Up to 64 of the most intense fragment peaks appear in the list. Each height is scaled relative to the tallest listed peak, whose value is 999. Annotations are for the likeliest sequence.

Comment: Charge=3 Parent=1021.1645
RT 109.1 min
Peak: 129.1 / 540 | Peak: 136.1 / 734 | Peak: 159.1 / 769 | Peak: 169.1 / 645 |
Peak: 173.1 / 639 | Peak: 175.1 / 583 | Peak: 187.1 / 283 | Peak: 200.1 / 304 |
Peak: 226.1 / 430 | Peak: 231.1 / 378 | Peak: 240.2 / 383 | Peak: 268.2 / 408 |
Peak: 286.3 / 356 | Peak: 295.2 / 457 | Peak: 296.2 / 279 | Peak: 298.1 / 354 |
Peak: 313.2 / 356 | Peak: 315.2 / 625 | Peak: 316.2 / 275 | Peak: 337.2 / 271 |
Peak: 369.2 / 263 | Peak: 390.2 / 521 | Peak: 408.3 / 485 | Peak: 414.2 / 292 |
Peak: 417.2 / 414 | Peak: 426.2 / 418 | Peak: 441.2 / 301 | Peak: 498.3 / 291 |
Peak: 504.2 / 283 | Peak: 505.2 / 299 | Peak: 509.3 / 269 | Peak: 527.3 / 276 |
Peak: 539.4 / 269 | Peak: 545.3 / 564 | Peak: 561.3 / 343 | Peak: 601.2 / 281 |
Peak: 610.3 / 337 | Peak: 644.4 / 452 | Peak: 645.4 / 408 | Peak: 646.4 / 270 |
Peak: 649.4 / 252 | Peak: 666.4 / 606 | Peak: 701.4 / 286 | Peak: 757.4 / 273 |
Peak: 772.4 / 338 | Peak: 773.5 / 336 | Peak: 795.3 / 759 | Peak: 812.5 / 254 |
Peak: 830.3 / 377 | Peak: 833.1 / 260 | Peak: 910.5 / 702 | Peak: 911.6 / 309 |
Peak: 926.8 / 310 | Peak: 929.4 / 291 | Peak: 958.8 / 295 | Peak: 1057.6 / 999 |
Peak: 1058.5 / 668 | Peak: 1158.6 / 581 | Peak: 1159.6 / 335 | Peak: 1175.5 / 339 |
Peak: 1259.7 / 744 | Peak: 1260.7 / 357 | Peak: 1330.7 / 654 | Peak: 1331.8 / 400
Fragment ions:
y1: 175.1
y4: 390.2
y6: 666.4
y7: 795.3
y8: 910.5
y9: 1057.6
y10: 1158.6
y11: 1259.7
y12: 1330.7
b2: 231.1
b3: 417.2
b4: 545.3
b5: 644.4
b6: 701.4
b7: 830.3
b8: 929.4
y6-NH3: 649.4
b4-H2O: 527.3
b10-H2O: 1175.5
imm. Y: 136.1
imm. W: 159.1
y8+i: 911.6
y9+i: 1058.5
y10+i: 1159.6
y11+i: 1260.7
y12+i: 1331.8
Possible identities:
#1 TEWQVGEVTYPAGSLLATTFDEYLSGAR (confidence 99%)
PTMs: none
Chemical formula: C138H205N33O46
Monoisotopic mass: 3060.4716 Da
Explained intensity: 50%
Bond coverage: 16 of 27
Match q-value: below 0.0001
Order not fixed by the main ion series: T1-E2, T9-L16, Y23-L24, S25-A27

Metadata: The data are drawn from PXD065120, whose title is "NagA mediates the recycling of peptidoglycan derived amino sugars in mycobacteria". organism=Mycolicibacterium smegmatis. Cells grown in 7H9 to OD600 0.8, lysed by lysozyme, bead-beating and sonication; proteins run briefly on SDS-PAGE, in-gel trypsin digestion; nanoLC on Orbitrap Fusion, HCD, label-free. Cleavage enzyme: trypsin. Recorded on Orbitrap Fusion. Fragments were measured at unit resolution, so match them within 0.5 m/z.